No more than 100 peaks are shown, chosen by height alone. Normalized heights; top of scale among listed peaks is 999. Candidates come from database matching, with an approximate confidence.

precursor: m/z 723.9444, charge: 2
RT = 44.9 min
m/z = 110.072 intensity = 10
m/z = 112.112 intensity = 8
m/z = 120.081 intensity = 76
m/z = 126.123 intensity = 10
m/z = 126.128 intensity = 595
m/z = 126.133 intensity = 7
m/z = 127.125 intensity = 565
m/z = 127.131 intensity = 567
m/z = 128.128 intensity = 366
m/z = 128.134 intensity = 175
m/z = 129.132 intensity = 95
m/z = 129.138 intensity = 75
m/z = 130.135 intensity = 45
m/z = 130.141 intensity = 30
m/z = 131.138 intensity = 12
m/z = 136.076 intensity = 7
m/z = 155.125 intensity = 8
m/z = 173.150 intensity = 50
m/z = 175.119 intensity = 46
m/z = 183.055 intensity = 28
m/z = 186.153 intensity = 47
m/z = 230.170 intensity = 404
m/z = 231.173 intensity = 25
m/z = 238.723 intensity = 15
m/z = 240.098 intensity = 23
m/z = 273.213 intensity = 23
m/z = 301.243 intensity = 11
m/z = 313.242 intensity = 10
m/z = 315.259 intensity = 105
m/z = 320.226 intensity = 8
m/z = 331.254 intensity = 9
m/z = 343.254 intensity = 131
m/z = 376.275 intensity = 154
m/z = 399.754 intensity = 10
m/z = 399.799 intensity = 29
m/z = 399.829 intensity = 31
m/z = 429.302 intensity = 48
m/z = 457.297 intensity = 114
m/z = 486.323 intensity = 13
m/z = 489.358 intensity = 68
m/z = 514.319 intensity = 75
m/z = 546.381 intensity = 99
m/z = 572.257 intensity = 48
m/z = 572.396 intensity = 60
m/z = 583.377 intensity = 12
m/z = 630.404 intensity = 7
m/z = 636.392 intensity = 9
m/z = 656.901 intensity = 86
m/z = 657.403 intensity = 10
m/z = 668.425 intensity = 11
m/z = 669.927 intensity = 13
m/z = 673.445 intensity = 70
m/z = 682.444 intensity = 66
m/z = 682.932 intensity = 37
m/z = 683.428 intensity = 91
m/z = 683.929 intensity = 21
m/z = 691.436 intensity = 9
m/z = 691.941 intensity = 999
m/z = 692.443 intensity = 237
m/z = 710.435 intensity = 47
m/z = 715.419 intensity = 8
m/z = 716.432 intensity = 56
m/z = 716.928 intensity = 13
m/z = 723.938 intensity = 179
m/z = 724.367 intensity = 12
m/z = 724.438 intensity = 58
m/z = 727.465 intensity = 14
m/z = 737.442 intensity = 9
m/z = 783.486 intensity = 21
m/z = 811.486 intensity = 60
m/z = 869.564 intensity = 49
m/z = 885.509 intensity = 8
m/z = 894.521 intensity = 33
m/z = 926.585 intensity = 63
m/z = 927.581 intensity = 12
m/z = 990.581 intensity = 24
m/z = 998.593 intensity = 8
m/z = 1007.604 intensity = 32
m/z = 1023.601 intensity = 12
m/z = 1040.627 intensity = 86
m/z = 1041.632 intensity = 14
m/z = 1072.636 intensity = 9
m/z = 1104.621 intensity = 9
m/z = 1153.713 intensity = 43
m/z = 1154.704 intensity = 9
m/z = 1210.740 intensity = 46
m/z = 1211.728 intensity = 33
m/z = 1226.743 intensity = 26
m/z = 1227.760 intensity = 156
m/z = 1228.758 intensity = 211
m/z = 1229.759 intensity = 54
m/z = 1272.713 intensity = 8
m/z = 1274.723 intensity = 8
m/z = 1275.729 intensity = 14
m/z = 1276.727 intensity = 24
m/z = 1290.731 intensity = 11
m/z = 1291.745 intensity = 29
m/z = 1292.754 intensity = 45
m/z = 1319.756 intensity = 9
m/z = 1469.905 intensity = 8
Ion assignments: 376.275 is y1 +K(+229.16); 489.358 is y2 +L; 636.392 is y3 +M(+15.99); 737.442 is y4 +T; 990.581 is y7 +GPV; 1104.621 is y8 +N; 343.254 is b1 +(+229.16)-L; 457.297 is b2 +N; 514.319 is b3 +G; 710.435 is b5 +PV; 811.486 is b6 +T; 572.396 is y3-64; 673.445 is y4-64; 869.564 is y6-64; 926.585 is y7-64; 1040.627 is y8-64; 894.521 is b7-64; 1007.604 is b8-64; 315.259 is a1; 429.302 is a2; 486.323 is a3; 682.444 is a5; 783.486 is a6; 691.941 is prec-64^2+; 723.938 is prec^2+; 230.170 is cleaved tag; 126.123 is reporter; 126.128 is reporter; 126.133 is reporter; 127.125 is reporter; 127.131 is reporter; 128.128 is reporter; 128.134 is reporter; 129.132 is reporter; 129.138 is reporter; 130.135 is reporter; 130.141 is reporter; 131.138 is reporter; 231.173 is cleaved tag iso1; 692.443 is prec-64^2+ iso1; 724.438 is prec^2+ iso1; 927.581 is y7-64 iso1; 1041.632 is y8-64 iso1
Likeliest peptide: (+229.16)-LNGPVTM(+15.99)LK(+229.16)
Reliability: 99%
Mods: a TMT 6/10/11-plex tag on the N-terminus, oxidation on M7 and a TMT 6/10/11-plex tag on K9; Mass error: +4.2 ppm; Cleavages seen: 7 of 8; Order not shown by the fragments: P4-V5

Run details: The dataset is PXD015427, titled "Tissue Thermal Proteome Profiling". The biological source of the sample is Rattus norvegicus. The peptides come from proteins digested with trypsin. Setup: Q Exactive, HCD.